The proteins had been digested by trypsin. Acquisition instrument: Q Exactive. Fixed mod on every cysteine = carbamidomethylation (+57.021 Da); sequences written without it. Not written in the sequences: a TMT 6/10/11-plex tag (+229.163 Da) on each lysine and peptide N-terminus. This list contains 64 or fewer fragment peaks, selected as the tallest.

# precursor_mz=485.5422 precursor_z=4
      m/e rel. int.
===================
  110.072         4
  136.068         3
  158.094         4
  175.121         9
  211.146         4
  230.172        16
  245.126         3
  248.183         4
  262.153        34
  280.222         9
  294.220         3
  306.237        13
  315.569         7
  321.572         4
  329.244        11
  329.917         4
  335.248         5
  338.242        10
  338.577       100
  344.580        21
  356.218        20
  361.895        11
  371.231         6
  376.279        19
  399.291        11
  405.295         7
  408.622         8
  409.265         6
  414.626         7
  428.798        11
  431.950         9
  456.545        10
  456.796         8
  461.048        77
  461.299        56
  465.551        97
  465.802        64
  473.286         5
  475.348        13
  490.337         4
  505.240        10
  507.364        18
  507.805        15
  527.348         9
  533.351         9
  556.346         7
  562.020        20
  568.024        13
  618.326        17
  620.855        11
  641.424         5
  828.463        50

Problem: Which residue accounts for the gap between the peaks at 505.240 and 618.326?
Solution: Between the peaks lies a gap of 113.086, matching leucine or isoleucine (L/I), for which the residue mass is 113.084.

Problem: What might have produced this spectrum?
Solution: {"KKS[+79.9663]PIINESR": 0.99}

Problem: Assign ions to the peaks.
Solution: 175.121 y1 +R; 262.153 y2 +S; 505.240 y4 +NE; 618.326 y5 +I; 828.463 y7 +PI; 294.220 b1^2 +K; 315.569 b2^3 +K; 556.346 b3^2 +S[+79.9663]; 371.231 b3^3; 158.094 y1-17; 245.126 y2-17; 507.364 b3-98^2; 461.048 p-98^4; 230.172 tag ion; 461.299 p-98^4 M+1

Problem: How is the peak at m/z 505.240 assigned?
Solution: m/z 505.240, ion y4, the last 4 residues (NESR), charge 1+.

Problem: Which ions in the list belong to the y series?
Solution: y1, y2, y4, y5 and y7.